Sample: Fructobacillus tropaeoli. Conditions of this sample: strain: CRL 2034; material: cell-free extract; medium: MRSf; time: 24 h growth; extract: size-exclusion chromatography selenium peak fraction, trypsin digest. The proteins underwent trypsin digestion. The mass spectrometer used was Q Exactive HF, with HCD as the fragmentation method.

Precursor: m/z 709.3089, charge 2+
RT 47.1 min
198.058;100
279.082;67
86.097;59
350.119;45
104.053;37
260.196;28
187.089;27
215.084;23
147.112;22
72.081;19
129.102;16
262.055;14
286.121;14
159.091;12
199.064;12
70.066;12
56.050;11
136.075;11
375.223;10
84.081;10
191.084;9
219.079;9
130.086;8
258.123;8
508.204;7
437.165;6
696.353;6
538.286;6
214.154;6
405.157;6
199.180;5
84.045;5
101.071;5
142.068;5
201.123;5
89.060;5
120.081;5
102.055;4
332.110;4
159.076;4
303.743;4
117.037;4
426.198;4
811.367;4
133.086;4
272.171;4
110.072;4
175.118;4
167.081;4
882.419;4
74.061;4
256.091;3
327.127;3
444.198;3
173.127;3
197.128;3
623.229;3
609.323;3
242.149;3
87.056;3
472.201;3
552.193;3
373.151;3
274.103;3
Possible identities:
- MM[Oxidation]AWADSAYDIK [70%]
- M[Oxidation]MAWADSAYDIK [25%]
Protein match: UDP-glucose 4-epimerase (FTRO_0070890, A0A3F3H110)
Species: Fructobacillus tropaeoli
Matched peaks, taking the likeliest candidate: 84.08 Imm-K-NH3; 86.10 Imm-L/I; 104.05 Imm-M; 129.10 y1-H2O; 130.09 y1-NH3; 136.08 Imm-Y; 147.11 y1; 159.08 int SA; 159.09 Imm-W; 191.08 int M[Oxidation]A-CO; 215.08 b2-CH4SO; 219.08 int M[Oxidation]A; 256.09 int ADS-H2O; 258.12 int AW; 260.20 y2; 274.10 int ADS; 279.08 b2; 286.12 b3-CH4SO; 332.11 b3-H2O; 350.12 b3; 373.15 int WAD; 375.22 y3; 405.16 int M[Oxidation]AW; 437.17 int DSAY; 472.20 b4-CH4SO; 538.29 y4; 609.32 y5; 696.35 y6; 882.42 y8